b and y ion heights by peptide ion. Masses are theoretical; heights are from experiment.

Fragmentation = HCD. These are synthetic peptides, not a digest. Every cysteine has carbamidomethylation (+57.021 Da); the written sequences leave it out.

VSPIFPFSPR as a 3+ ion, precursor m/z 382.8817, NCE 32
[
175.12 | 549 (y(1))
187.11 | 375 (b(2))
272.17 | 162 (y(2))
284.16 | 125 (b(3))
302.17 | 137 (y(5)++)
359.20 | 300 (y(3))
397.24 | 75 (b(4))
506.27 | 300 (y(4))
544.31 | 37 (b(5))
603.32 | 999 (y(5))
750.39 | 462 (y(6))
863.48 | 137 (y(7))
]

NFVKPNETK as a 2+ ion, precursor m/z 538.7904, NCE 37
[
147.11 | 140 (y(1))
248.16 | 270 (y(2))
262.12 | 420 (b(2))
358.70 | 40 (y(6)++)
361.19 | 200 (b(3))
377.20 | 50 (y(3))
408.23 | 30 (y(7)++)
481.77 | 80 (y(8)++)
491.25 | 90 (y(4))
588.30 | 999 (y(5))
700.38 | 10 (b(6))
716.39 | 410 (y(6))
815.46 | 280 (y(7))
829.42 | 30 (b(7))
962.53 | 20 (y(8))
]

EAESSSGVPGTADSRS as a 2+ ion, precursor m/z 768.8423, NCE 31
[
201.09 | 50 (b(2))
330.13 | 50 (b(3))
349.18 | 120 (y(3))
395.69 | 30 (y(8)++)
417.16 | 20 (b(4))
464.21 | 20 (y(4))
535.25 | 20 (y(5))
636.29 | 10 (y(6))
648.25 | 30 (b(7))
693.32 | 30 (y(7))
747.32 | 30 (b(8))
790.37 | 999 (y(8))
889.44 | 30 (y(9))
946.46 | 90 (y(10))
1033.49 | 80 (y(11))
1120.52 | 50 (y(12))
1207.55 | 50 (y(13))
]

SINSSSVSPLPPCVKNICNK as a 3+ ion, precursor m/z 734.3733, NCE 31
[
147.11 | 40 (y(1))
201.12 | 170 (b(2))
261.16 | 50 (y(2))
315.17 | 100 (b(3))
402.20 | 40 (b(4))
421.19 | 60 (y(3))
518.26 | 10 (y(8)++)
534.27 | 30 (y(4))
566.78 | 60 (y(9)++)
615.31 | 999 (y(10)++)
648.31 | 50 (y(5))
671.85 | 30 (y(11)++)
720.38 | 170 (y(12)++)
762.36 | 10 (b(8))
763.89 | 290 (y(13)++)
776.41 | 40 (y(6))
813.43 | 60 (y(14)++)
856.94 | 80 (y(15)++)
875.48 | 30 (y(7))
900.46 | 70 (y(16)++)
943.98 | 70 (y(17)++)
1001.00 | 90 (y(18)++)
1035.51 | 20 (y(8))
1132.56 | 110 (y(9))
1229.61 | 390 (y(10))
1342.70 | 10 (y(11))
1439.75 | 60 (y(12))
1526.78 | 30 (y(13))
]

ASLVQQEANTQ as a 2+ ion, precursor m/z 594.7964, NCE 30
[
147.08 | 999 (y(1))
159.08 | 97 (b(2))
248.12 | 731 (y(2))
272.16 | 487 (b(3))
362.17 | 110 (y(3))
371.23 | 402 (b(4))
433.20 | 85 (y(4))
499.29 | 110 (b(5))
562.25 | 73 (y(5))
627.35 | 85 (b(6))
690.31 | 85 (y(6))
756.39 | 110 (b(7))
818.36 | 73 (y(7))
827.43 | 61 (b(8))
941.47 | 49 (b(9))
1042.52 | 61 (b(10))
]

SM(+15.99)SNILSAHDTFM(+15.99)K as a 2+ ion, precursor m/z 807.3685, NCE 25
[
147.11 | 111 (y(1))
235.07 | 333 (b(2))
294.15 | 148 (y(2))
322.11 | 74 (b(3))
436.15 | 185 (b(4))
441.22 | 111 (y(3))
542.26 | 185 (y(4))
549.23 | 555 (b(5))
646.82 | 111 (y(11)++)
657.29 | 185 (y(5))
662.32 | 185 (b(6))
690.33 | 407 (y(12)++)
734.32 | 74 (b(13)++)
749.35 | 74 (b(7))
763.85 | 74 (y(13)++)
794.35 | 296 (y(6))
865.39 | 296 (y(7))
952.42 | 925 (y(8))
957.45 | 74 (b(9))
1065.50 | 999 (y(9))
1072.47 | 148 (b(10))
1178.59 | 222 (y(10))
1292.63 | 111 (y(11))
1320.59 | 74 (b(12))
1379.66 | 259 (y(12))
1467.62 | 74 (b(13))
]

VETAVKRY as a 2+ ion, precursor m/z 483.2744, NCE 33
[
182.08 | 120 (y(1))
229.12 | 420 (b(2))
283.18 | 40 (y(4)++)
318.70 | 50 (y(5)++)
330.17 | 50 (b(3))
338.18 | 40 (y(2))
369.22 | 410 (y(6)++)
392.74 | 40 (b(7)++)
401.20 | 30 (b(4))
433.74 | 180 (y(7)++)
466.28 | 180 (y(3))
565.35 | 270 (y(4))
636.38 | 290 (y(5))
737.43 | 999 (y(6))
866.47 | 300 (y(7))
]

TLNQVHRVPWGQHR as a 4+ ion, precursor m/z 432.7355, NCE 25
[
175.12 | 60 (y(1))
215.14 | 110 (b(2))
249.13 | 10 (y(4)++)
312.18 | 40 (y(2))
342.17 | 40 (y(5)++)
390.70 | 100 (y(6)++)
391.54 | 30 (y(9)+++)
424.57 | 40 (y(10)+++)
425.24 | 20 (b(7)++)
440.24 | 30 (y(3))
467.25 | 40 (y(11)+++)
497.26 | 80 (y(4))
505.27 | 999 (y(12)+++)
518.28 | 80 (y(8)++)
542.96 | 320 (y(13)+++)
556.31 | 10 (b(5))
586.81 | 350 (y(9)++)
636.35 | 350 (y(10)++)
683.34 | 30 (y(5))
700.38 | 60 (y(11)++)
757.40 | 20 (y(12)++)
780.39 | 90 (y(6))
]